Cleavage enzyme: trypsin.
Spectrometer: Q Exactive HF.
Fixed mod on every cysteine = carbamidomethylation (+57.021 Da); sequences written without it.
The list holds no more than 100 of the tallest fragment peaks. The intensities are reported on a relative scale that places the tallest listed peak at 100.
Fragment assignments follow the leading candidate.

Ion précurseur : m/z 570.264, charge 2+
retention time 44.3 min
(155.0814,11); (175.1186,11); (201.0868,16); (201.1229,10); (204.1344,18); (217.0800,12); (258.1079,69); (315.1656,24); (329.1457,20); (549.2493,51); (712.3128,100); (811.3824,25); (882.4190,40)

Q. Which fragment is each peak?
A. 204.1344 (y2 +GK) | 549.2493 (y5 +SEE) | 712.3128 (y6 +Y) | 811.3824 (y7 +V) | 882.4190 (y8 +A) | 258.1079 (b3 +GAE) | 329.1457 (b4 +A) | 315.1656 (y3-H2O) | 201.0868 (int AE) | 217.0800 (int SE)

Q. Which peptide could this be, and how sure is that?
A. GAEAVYSEEGK
Reliability: near certain